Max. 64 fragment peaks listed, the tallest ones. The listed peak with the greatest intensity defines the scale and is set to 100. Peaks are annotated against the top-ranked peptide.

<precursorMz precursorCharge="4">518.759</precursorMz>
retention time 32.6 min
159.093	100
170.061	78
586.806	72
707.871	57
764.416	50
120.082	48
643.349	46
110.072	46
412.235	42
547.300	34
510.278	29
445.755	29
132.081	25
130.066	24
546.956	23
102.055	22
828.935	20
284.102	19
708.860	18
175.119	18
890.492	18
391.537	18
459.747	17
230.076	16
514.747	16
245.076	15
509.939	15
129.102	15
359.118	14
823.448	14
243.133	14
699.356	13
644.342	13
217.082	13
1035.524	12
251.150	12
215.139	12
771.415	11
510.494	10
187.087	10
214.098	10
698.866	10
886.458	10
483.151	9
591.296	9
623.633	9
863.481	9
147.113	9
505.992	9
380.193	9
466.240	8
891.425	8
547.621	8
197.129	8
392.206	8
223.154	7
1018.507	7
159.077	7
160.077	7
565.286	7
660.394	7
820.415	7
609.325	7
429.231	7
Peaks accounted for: immonium W (159.093), y9^2 (586.806), y11^2 (707.871), y12^2 (764.416), immonium F (120.082), y10^2 (643.349), immonium H (110.072), y6^2 (412.235), immonium E (102.055), y13^2 (828.935), b2-NH3 (284.102), y1 (175.119), y9^3 (391.537), internal-ND (230.076), internal-DE (245.076), y12^3 (509.939), internal-NDE (359.118), y6 (823.448), internal-EL (243.133), y11-NH3^2 (699.356), internal-DT (217.082), y8 (1035.524), internal-LH (251.150), internal-TI (215.139), y11-H2O^2 (698.866), y14^2 (886.458), y14^3 (591.296), internal-ELH (380.193), internal-TI-H2O (197.129), internal-LH-CO (223.154), y8-NH3 (1018.507), y13-NH3^2 (820.415), y4 (609.325), y10^3 (429.231)
Suggested sequence: WNDELELHPDTIFMRR
Probability: 99%
Mods: none
Monoisotopic mass: 2070.9945 Da
Share of listed intensity explained: 62%
Backbone bonds with an ion: 10 of 15
Source protein: Phosphoenolpyruvate synthase (C3Y92_12885, A0A4P6HLI7)
Order taken from the database: W1-N2, P9-D10, T11-I12, F13-R15

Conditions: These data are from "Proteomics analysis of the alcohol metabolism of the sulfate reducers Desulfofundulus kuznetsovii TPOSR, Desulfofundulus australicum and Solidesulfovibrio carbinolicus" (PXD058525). Recorded for this sample: material: cells; genotype: wild type; treatment: electron donor: methanol; dose: 20 mM; medium: sulfate basal medium with cobalt and vitamin B12; time: mid-exponential phase. The protein sample was treated with trypsin for digestion. Instrument: Orbitrap Exploris 480; fragmentation: HCD.